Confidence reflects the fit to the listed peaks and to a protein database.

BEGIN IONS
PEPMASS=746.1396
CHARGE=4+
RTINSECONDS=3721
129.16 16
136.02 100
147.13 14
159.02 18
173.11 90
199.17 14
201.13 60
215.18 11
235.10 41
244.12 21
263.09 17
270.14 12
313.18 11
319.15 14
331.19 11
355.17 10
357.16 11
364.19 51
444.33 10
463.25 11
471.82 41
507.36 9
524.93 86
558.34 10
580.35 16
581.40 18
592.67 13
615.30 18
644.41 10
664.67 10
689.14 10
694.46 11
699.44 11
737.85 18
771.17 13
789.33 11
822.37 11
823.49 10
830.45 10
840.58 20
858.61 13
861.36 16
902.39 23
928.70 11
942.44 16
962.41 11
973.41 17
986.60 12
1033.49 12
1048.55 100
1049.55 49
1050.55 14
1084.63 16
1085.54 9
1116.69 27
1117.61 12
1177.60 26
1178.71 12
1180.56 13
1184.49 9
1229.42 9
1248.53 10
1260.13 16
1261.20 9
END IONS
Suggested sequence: SLYVDTAPM(ox)RGQIQDIEPEQIHLAIK
Probability: 0.99
Other contenders: none in contention
Modified residues: oxidation on M9; Mass error: -1.2 ppm; Matched intensity: 53%; Bonds covered: 13 of 25; Neutral mass: 2980.529 Da; Order not fixed by the main ion series: S1-L2, D5-A7, P8-G11, Q12-I16, P18-E19, A24-I25
Ions assigned: y1 147.13 | y3 331.19 | y4 444.33 | y5 581.40 | y6 694.46 | y7 822.37 | y9 1048.55 | y9^2+ 524.93 | y10 1177.60 | y15^3+ 592.67 | y19^2+ 1116.69 | y22^2+ 1260.13 | b2 201.13 | b3 364.19 | b4 463.25 | y3-H2O 313.18 | a2 173.11 | immonium Y 136.02 | y9 13C 1049.55 | y10 13C 1178.71

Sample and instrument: Protein cleavage by trypsin. The measurements used Orbitrap Fusion as the mass spectrometer and HCD for fragmentation. The fragment scans are low resolution (about ±0.5 m/z).